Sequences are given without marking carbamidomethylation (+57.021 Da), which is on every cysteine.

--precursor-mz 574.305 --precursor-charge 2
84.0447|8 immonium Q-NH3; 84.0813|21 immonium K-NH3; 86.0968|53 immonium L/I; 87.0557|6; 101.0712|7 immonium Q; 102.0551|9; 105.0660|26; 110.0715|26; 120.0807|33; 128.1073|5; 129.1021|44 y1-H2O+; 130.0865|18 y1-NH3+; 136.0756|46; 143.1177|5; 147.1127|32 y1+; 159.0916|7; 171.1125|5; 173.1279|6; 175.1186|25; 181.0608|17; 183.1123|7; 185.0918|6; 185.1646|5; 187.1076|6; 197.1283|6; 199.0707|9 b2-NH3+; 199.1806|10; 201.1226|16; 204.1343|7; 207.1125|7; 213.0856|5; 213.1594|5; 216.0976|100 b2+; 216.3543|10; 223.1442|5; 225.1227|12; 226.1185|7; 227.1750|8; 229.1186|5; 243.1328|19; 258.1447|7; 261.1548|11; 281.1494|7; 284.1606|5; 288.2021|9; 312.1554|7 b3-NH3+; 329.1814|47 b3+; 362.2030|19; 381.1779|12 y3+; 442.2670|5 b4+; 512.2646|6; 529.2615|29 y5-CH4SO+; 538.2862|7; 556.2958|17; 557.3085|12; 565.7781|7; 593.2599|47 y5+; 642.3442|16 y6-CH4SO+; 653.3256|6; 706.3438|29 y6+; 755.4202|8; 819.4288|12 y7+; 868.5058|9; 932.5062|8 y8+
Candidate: SQLILPDSM(ox)K - high
Formula: C49H86N12O17S
Calculated mass: 1146.5955 Da
Matched intensity: 50%
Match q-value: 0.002
Protein match: SEC24 homolog D, COPII coat complex component (Sec24d, Q6NXL1)
Protein positions: 831-840

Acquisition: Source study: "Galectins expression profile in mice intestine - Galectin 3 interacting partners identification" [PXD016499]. The sample is from Mus musculus. Sample details: strain: C57BL/6; material: jejunum enterocytes. Protease for the digest: trypsin. Fragmentation method: HCD.